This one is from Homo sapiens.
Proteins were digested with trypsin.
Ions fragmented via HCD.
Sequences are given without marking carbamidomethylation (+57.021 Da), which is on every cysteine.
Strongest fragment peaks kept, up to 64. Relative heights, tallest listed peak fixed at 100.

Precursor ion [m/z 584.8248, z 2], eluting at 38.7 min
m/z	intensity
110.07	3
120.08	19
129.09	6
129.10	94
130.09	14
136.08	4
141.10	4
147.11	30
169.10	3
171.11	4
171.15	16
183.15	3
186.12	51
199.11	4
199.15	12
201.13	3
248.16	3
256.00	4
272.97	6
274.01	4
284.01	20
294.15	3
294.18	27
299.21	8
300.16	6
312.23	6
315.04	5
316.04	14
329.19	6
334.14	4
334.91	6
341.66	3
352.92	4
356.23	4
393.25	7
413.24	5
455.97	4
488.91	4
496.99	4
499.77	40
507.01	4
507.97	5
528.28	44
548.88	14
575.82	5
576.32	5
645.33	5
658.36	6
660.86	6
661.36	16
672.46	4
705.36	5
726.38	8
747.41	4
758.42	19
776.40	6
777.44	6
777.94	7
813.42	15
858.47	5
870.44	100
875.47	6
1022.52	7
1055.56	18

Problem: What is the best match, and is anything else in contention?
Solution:
* IGKGSFGEVFK | confident

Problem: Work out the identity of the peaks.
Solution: 147.11 is y1, 294.18 is y2, 393.25 is y3, 726.38 is y6, 813.42 is y7, 870.44 is y8, 499.77 is y9(2+), 1055.56 is y10, 528.28 is y10(2+), 171.11 is b2, 299.21 is b3, 356.23 is b4, 776.40 is b8, 875.47 is b9, 1022.52 is b10, 129.10 is y1-18, 130.09 is y1-17, 575.82 is precursor-18(2+), 186.12 is int. GK, 334.14 is int. FGE, 120.08 is imm F, 576.32 is precursor-18(2+) 13C

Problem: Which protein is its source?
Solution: Serine/threonine-protein kinase 24 (STK24, Q9Y6E0), residues 42 to 52 (not unique: other genes encoding it, 1).

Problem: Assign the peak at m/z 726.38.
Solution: m/z 726.38 is assigned as y6, that is, the last 6 residues (FGEVFK), charge 1+.

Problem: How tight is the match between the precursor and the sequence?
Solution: The calculated value is m/z 584.8217, and the resulting error is +5.3 ppm.